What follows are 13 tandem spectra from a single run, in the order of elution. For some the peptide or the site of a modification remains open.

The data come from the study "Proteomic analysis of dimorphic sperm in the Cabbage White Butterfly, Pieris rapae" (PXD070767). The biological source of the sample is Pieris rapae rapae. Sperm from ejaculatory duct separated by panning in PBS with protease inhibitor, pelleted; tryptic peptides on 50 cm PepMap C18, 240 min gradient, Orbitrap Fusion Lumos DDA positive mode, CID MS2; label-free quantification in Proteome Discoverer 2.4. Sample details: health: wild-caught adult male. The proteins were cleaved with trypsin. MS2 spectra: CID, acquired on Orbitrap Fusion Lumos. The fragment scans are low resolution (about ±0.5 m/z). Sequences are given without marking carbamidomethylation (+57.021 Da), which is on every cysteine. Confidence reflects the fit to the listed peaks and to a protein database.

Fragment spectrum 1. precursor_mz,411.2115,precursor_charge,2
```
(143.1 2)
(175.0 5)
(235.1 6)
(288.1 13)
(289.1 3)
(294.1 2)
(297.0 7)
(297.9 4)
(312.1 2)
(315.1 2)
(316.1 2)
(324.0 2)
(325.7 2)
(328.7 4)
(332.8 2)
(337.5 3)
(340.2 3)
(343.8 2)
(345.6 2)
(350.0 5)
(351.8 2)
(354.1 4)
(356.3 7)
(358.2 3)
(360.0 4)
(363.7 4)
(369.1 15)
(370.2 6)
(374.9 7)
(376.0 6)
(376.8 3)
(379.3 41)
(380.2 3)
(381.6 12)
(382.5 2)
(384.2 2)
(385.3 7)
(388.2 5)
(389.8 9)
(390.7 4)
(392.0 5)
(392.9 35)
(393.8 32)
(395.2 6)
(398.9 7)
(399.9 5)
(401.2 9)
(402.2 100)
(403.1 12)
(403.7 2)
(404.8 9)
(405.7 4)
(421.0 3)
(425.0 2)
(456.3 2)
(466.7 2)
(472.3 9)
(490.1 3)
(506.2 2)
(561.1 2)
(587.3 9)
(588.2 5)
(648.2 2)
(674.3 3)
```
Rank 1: M[Oxidation]SDAILR (confident)
Molecular formula: C33H60N10O12S
Precursor error: -3.5 ppm
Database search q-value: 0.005
Interpreted peaks:
* 402.2 = prec-H2O²⁺
* 288.1 = y2
* 587.3 = y5
* 401.2 = y3
* 472.3 = y4
* 235.1 = b2
* 350.0 = b3
* 175.0 = y1
* 674.3 = y6
* 384.2 = y3-NH3

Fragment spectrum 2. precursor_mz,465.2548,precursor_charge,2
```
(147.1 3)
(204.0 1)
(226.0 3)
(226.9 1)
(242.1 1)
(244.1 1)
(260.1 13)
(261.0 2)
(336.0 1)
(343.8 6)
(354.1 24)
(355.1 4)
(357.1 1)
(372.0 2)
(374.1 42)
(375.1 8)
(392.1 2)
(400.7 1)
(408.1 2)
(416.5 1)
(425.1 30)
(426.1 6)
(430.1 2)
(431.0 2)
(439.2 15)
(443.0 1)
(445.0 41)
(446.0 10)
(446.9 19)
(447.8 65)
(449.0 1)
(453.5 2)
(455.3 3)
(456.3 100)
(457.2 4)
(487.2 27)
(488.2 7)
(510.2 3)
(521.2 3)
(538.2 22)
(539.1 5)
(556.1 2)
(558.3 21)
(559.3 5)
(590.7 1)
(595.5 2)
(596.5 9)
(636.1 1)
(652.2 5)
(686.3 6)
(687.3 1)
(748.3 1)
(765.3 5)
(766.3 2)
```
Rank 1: ENQALNLK (confident)
Molecular formula: C39H68N12O14
Precursor error: -3.0 ppm
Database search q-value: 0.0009
Interpreted peaks:
* 456.3 = prec-H2O²⁺
* 374.1 = y3
* 425.1 = b4-H2O
* 487.2 = y4
* 354.1 = b3-H2O
* 538.2 = b5-H2O
* 558.3 = y5
* 260.1 = y2
* 375.1 = y3 M+1
* 488.2 = y4 M+1
* 343.8 = y6²⁺
* 686.3 = y6
* 652.2 = b6-H2O
* 765.3 = b7-H2O
* 559.3 = y5 M+1
* 147.1 = y1
* 226.0 = b2-H2O
* 372.0 = b3
* 556.1 = b5
* 687.3 = y6 M+1

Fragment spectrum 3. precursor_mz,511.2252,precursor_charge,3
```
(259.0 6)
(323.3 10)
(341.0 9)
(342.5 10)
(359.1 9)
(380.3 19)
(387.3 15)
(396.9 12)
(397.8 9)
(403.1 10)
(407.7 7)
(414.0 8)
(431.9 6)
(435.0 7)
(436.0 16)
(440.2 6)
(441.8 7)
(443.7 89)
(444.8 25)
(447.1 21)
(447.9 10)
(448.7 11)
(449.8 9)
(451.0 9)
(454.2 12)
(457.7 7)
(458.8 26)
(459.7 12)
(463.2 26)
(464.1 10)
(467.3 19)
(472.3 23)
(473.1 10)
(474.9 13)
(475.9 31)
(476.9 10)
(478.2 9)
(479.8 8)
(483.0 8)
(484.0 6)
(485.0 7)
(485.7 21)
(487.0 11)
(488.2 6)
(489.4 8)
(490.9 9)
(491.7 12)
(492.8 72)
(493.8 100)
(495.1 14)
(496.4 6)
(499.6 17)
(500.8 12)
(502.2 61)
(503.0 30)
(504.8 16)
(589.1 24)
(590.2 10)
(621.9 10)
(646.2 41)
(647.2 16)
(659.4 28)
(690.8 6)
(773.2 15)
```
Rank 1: M[Oxidation]HECAQLGGELDR (confident)
Molecular formula: C60H98N20O23S2
Precursor error: -1.1 ppm
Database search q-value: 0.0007
Interpreted peaks:
* 443.7 = b7²⁺
* 646.2 = y6
* 589.1 = y5
* 472.3 = b8²⁺
* 380.3 = y7²⁺
* 647.2 = y6 M+1
* 773.2 = b6
* 387.3 = b6²⁺
* 621.9 = b11²⁺
* 403.1 = y3
* 590.2 = y5 M+1
* 414.0 = b3
* 479.8 = y9²⁺

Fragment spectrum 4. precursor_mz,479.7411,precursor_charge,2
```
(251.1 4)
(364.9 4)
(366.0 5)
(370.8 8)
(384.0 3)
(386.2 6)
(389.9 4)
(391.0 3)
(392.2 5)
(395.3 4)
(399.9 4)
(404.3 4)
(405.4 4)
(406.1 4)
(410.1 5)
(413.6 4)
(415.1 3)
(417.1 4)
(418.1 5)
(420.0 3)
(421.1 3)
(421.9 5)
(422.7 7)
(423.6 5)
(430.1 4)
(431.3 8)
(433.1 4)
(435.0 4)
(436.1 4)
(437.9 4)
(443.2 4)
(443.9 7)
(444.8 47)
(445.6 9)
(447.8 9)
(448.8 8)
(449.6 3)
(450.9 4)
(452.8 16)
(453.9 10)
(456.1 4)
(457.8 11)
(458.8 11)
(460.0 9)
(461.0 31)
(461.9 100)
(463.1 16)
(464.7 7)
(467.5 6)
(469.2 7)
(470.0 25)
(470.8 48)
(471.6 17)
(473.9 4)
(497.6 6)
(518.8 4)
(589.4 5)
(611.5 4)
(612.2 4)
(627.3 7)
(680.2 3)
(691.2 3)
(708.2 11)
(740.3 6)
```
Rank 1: HIDMSISR (leaning)
Interpreted peaks:
* 461.9 = y4
* 470.8 = prec-H2O²⁺
* 708.2 = y6
* 251.1 = b2

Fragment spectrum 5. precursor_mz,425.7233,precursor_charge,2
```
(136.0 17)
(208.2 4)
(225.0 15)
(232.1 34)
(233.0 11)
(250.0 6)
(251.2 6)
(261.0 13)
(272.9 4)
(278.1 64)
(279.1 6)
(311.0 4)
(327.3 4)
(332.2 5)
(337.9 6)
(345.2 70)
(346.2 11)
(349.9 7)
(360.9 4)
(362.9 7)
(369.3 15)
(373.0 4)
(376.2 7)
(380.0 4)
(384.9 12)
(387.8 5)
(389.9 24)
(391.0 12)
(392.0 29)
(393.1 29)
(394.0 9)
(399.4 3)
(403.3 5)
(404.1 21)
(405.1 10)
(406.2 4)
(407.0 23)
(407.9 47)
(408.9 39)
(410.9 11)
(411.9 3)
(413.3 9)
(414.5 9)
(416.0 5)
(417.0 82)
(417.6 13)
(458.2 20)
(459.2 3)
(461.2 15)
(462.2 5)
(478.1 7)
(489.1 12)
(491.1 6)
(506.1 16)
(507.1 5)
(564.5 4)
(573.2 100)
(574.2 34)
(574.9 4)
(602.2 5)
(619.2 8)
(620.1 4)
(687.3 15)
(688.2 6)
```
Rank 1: YNDILGR (confident)
Molecular formula: C37H59N11O12
Precursor error: -2.8 ppm
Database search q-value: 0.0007
Interpreted peaks:
* 573.2 = y5
* 417.0 = prec-H2O²⁺
* 345.2 = y3
* 278.1 = b2
* 232.1 = y2
* 574.2 = y5 M+1
* 393.1 = b3
* 458.2 = y4
* 506.1 = b4
* 687.3 = y6
* 261.0 = b2-NH3
* 489.1 = b4-NH3
* 394.0 = b3 M+1
* 619.2 = b5
* 376.2 = b3-NH3
* 250.0 = a2
* 688.2 = y6 M+1
* 602.2 = b5-NH3
* 507.1 = b4 M+1
* 620.1 = b5 M+1
* 459.2 = y4 M+1

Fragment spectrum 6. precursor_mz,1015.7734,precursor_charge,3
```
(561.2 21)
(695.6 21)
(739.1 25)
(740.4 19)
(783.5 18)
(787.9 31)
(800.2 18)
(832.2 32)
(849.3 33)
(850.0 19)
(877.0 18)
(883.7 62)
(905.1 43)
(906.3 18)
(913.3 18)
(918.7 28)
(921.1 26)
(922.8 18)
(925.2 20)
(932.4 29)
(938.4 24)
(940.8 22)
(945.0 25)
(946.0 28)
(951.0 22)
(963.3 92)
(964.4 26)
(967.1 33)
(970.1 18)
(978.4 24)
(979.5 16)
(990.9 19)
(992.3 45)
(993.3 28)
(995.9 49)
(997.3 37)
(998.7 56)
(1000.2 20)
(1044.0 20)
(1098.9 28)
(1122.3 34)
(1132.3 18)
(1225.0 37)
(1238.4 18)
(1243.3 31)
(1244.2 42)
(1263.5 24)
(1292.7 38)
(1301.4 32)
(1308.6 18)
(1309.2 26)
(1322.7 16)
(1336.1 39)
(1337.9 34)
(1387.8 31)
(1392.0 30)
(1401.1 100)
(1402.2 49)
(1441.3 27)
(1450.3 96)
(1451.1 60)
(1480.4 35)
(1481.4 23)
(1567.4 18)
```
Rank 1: ICEKPWVYADMTADENLCCQDAEVK (fairly confident)
Molecular formula: C128H197N33O45S4
Precursor error: -1.3 ppm
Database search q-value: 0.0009
Interpreted peaks:
* 1450.3 = b24²⁺
* 905.1 = b15²⁺
* 1336.1 = b22²⁺
* 1480.4 = y12
* 1122.3 = y9
* 849.3 = y7
* 1243.3 = b20²⁺
* 1098.9 = b18²⁺
* 1481.4 = y12 M+1
* 940.8 = y16-H2O²⁺
* 561.2 = y5
* 913.3 = b7
* 783.5 = b13²⁺

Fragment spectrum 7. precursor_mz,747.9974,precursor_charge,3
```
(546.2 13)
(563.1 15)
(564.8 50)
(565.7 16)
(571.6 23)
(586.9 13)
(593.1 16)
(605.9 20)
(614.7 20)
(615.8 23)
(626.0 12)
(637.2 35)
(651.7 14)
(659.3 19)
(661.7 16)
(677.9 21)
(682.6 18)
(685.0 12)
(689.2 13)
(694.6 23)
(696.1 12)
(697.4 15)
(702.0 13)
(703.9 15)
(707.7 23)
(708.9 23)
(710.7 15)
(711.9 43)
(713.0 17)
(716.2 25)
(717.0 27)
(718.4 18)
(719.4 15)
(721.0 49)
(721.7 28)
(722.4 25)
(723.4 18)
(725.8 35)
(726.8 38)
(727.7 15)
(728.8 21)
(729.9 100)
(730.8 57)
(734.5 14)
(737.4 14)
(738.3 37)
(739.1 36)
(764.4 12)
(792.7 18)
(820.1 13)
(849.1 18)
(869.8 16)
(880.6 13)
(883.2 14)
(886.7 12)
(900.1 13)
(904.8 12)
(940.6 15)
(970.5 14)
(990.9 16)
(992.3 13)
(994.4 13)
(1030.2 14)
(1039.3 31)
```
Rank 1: AM[Oxidation]TDCFLDSGPCDPIAQSIK (fairly confident)
Molecular formula: C93H148N24O34S3
Precursor error: -2.1 ppm
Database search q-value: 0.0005
Interpreted peaks:
* 564.8 = y10²⁺
* 637.2 = y12²⁺
* 1039.3 = b9-H2O or b19-H2O²⁺
* 694.6 = y13²⁺
* 659.3 = y6
* 849.1 = b15²⁺

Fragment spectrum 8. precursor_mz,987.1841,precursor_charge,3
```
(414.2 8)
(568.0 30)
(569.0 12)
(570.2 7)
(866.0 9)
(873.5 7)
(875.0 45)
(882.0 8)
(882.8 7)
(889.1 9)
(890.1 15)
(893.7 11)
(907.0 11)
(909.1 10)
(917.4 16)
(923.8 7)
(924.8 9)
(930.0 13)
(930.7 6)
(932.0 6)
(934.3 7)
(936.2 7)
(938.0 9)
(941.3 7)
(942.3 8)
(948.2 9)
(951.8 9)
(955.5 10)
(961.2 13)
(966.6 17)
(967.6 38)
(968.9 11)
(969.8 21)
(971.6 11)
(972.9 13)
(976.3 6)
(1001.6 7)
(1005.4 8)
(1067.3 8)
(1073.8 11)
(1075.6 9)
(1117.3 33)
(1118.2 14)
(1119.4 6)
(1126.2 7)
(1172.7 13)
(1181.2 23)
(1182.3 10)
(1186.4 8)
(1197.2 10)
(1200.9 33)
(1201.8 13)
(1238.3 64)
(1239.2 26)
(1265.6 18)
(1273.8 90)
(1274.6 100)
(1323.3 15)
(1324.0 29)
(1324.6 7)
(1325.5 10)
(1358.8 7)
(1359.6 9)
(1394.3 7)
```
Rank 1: TAAAVANQSNVVAQNLWNSMYGKPLIAK (fairly confident)
Molecular formula: C131H211N37O39S
Precursor error: -2.7 ppm
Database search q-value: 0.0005
Interpreted peaks:
* 1273.8 = y23²⁺
* 1238.3 = y22²⁺
* 1117.3 = y20²⁺
* 1181.2 = y21²⁺
* 917.4 = y16²⁺
* 1323.3 = y24²⁺
* 930.0 = y26³⁺
* 1073.8 = y19²⁺
* 1325.5 = b14
* 882.0 = y15²⁺
* 414.2 = b5
* 1394.3 = y26²⁺
* 1358.8 = y25²⁺

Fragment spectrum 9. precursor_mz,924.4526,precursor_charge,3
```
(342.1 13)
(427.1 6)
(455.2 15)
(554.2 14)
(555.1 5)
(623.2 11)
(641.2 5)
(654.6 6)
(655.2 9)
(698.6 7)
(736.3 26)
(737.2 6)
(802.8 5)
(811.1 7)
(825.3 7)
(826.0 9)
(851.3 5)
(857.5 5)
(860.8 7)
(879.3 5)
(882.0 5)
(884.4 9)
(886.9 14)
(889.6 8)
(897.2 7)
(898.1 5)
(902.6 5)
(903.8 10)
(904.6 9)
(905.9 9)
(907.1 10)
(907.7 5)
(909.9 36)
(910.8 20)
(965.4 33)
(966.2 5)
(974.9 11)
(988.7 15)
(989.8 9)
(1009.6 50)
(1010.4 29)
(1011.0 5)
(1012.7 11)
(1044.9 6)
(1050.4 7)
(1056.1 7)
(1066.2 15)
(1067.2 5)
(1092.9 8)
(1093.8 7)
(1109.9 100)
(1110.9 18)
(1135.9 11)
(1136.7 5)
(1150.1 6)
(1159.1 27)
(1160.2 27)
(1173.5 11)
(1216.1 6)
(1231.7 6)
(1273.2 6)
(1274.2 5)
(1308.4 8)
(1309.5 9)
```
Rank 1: [Acetyl]-ALDLVSIAQPHYIPGYTGHCPEYK (fairly confident)
Molecular formula: C127H187N31O37S
Precursor error: -2.3 ppm
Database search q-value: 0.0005
Interpreted peaks:
* 1109.9 = y19²⁺
* 1009.6 = y17²⁺
* 909.9 = y15²⁺
* 1159.1 = y20²⁺
* 736.3 = b7-H2O
* 455.2 = b4
* 1066.2 = y18²⁺
* 886.9 = y23³⁺
* 554.2 = b5
* 342.1 = b3
* 623.2 = b6-H2O
* 1308.4 = y11
* 1050.4 = b10
* 825.3 = b8
* 1231.7 = b22²⁺
* 1273.2 = y22²⁺
* 737.2 = b7-H2O M+1
* 641.2 = b6
* 555.1 = b5 M+1

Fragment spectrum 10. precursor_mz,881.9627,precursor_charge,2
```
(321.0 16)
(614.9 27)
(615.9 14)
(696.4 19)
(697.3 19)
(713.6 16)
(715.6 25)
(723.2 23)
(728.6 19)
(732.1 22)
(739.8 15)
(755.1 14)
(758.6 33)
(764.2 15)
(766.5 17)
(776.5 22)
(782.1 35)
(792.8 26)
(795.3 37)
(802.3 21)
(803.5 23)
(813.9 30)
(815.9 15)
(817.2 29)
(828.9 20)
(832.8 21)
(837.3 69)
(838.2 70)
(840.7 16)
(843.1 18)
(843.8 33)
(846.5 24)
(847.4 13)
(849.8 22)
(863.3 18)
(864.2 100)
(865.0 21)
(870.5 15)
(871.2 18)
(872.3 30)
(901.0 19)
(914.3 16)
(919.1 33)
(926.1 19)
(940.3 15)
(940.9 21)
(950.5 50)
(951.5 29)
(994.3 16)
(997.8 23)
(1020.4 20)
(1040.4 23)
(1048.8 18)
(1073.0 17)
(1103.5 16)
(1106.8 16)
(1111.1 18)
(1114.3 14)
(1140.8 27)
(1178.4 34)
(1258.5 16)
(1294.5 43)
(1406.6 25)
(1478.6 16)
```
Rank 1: NLELDDLINSFQLTK (fairly confident)
Molecular formula: C78H127N19O27
Precursor error: -2.3 ppm
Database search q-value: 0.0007
Interpreted peaks:
* 837.3 = y7
* 950.5 = y8
* 795.3 = b7-H2O
* 1178.4 = y10
* 951.5 = y8 M+1
* 1406.6 = y12
* 1040.4 = b9
* 723.2 = y6

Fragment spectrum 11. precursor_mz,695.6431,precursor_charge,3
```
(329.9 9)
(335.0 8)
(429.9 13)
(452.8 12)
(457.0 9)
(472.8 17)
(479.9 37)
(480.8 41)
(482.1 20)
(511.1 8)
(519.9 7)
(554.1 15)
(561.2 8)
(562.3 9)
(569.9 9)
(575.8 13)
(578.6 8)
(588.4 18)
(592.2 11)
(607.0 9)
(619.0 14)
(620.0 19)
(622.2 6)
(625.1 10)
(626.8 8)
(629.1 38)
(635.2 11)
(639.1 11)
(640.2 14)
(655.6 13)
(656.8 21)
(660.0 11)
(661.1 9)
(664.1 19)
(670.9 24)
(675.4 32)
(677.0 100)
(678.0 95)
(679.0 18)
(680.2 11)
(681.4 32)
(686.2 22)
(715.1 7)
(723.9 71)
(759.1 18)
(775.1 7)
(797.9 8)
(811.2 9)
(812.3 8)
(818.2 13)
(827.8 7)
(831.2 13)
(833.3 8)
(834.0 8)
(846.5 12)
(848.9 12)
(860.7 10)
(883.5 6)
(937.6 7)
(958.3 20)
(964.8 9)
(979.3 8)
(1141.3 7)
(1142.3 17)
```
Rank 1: FGDFTAPLEYWEFFCR (confident)
Molecular formula: C101H129N21O26S
Precursor error: -3.0 ppm
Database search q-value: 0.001
Interpreted peaks:
* 723.9 = y10²⁺
* 480.8 = b9-H2O²⁺
* 629.1 = y4
* 675.4 = y9²⁺
* 482.1 = y3
* 472.8 = y6²⁺
* 619.0 = y8²⁺
* 562.3 = b10-H2O²⁺
* 335.0 = y2
* 1141.3 = b10
* 883.5 = y13²⁺

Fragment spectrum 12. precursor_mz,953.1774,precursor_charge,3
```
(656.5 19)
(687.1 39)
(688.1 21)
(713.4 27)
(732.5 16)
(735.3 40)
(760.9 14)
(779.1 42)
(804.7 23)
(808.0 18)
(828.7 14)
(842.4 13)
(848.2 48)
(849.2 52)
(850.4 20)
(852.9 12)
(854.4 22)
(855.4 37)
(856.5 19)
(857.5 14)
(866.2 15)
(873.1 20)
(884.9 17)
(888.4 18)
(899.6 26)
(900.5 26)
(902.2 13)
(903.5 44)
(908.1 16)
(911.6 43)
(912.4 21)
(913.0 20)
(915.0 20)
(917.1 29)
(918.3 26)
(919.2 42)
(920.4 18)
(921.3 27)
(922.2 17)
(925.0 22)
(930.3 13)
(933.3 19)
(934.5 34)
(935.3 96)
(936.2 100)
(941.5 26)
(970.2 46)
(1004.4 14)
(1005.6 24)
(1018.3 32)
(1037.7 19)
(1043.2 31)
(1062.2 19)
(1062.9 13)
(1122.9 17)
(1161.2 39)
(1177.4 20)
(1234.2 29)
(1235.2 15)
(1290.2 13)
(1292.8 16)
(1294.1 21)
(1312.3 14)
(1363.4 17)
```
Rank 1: QATTVNVNAATQLLTVTLVAIQDTSER (fairly confident)
Molecular formula: C121H209N35O44
Precursor error: -3.1 ppm
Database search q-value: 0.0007
Interpreted peaks:
* 848.2 = y7
* 970.2 = b10 or b19²⁺
* 919.2 = y8
* 735.3 = y6
* 1018.3 = y9
* 1234.2 = b24²⁺
* 713.4 = b14²⁺
* 1005.6 = b20²⁺
* 1062.2 = b21²⁺
* 902.2 = y8-NH3

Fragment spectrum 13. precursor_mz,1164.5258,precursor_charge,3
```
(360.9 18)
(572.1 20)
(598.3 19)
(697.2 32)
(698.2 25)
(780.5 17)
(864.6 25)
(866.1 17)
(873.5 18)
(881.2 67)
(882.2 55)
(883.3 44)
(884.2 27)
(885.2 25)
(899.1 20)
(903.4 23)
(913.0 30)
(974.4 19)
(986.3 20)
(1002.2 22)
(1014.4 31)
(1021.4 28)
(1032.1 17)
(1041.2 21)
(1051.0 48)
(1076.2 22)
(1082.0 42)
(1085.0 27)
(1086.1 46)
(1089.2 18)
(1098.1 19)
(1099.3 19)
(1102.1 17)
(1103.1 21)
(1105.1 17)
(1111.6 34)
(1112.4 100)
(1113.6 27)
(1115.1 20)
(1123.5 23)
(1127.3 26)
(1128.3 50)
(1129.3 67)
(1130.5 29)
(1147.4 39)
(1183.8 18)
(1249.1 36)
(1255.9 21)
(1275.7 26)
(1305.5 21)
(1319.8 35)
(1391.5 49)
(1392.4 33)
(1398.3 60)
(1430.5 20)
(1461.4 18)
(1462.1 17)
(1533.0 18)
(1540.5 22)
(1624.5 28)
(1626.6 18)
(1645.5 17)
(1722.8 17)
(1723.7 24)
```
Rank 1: ISNQEPWFGIEQEYTMFDFDMWPIGWPK (fairly confident)
Molecular formula: C166H223N35O45S2
Precursor error: -3.5 ppm
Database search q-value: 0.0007
Interpreted peaks:
* 1129.3 = y9
* 1398.3 = b22²⁺
* 1391.5 = y11
* 1051.0 = b17²⁺
* 883.3 = y7
* 1392.4 = y11 M+1
* 697.2 = y6
* 1014.4 = y8
* 1130.5 = y9 M+1
* 1624.5 = b26²⁺
* 884.2 = y7 M+1
* 1540.5 = b13-H2O
* 1002.2 = b8
* 1041.2 = b9-H2O
* 572.1 = b5
* 974.4 = a8
* 1032.1 = y16²⁺